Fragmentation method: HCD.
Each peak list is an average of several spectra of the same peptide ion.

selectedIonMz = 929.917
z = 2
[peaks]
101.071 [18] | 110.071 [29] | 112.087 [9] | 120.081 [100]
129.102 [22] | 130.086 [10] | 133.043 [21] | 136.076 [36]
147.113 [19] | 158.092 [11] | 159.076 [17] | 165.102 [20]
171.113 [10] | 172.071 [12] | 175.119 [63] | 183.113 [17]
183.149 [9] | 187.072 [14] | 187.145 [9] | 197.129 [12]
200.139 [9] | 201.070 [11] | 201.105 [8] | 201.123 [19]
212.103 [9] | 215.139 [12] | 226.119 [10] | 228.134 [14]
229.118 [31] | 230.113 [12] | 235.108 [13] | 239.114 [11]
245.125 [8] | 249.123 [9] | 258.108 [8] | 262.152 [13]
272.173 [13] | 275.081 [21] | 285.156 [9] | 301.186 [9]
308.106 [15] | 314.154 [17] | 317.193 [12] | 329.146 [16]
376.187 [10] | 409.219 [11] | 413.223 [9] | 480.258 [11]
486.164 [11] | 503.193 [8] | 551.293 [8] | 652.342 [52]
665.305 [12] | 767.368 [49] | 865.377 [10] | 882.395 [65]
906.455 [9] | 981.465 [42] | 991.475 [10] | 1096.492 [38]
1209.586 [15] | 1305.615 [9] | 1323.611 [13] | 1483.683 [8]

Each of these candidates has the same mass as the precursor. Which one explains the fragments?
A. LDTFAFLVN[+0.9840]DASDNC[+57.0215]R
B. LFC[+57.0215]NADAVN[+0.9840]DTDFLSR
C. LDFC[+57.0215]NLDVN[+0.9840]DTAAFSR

Option C.

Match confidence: very high, 99%
Identified fragments: 175.119 y1, 262.152 y2, 409.219 y3, 480.258 y4, 551.293 y5, 652.342 y6, 767.368 y7, 882.395 y8, 981.465 y9, 1096.492 y10, 1209.586 y11, 1323.611 y12, 229.118 b2, 376.187 b3, 158.092 y1-NH3, 245.125 y2-NH3, 865.377 y8-NH3, 1305.615 y12-H2O, 201.123 a2, 200.139 int NL-CO, 228.134 int NL, 235.108 int FS, 275.081 int C[+57.0215]N, 308.106 int FC[+57.0215], 503.193 int C[+57.0215]NLD, 112.087 imm R-NH3, 120.081 imm F, 133.043 imm C(cam)